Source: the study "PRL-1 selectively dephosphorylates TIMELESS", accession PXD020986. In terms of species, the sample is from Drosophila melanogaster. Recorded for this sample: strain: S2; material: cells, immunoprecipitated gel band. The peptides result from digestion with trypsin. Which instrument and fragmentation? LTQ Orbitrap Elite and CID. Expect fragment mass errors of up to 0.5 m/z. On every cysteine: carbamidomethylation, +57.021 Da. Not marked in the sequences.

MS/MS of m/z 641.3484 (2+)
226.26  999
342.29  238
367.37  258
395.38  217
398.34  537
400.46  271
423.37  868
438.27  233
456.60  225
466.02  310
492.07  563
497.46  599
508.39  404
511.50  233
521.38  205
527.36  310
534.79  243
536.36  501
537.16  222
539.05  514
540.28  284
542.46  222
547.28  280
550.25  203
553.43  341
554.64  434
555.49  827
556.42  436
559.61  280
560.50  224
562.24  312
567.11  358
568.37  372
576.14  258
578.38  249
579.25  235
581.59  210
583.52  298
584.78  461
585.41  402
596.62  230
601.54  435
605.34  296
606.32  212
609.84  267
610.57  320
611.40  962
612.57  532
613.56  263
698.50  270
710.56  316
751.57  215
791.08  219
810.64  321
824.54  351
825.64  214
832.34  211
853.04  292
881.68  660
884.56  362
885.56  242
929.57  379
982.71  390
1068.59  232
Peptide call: IGETGNVGRPGPK
Certainty: 0.99
PTMs: none; Calculated mass: 1280.6837 Da; Explained intensity: 27%; Bond coverage: 6 of 12; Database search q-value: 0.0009; Termini: one end was not made by the enzyme; Residues whose order the peaks leave open: I1-E3, G8-R9, P10-K13
Ions assigned:
* 226.26 = y2-H2O+
* 398.34 = y4+
* 492.07 = y10++
* 536.36 = y5-H2O+
* 611.40 = y6+
* 710.56 = y7+
* 824.54 = y8+
* 825.64 = y8+ M+1
* 881.68 = y9+
* 884.56 = b9+
* 885.56 = b9+ M+1
* 982.71 = y10+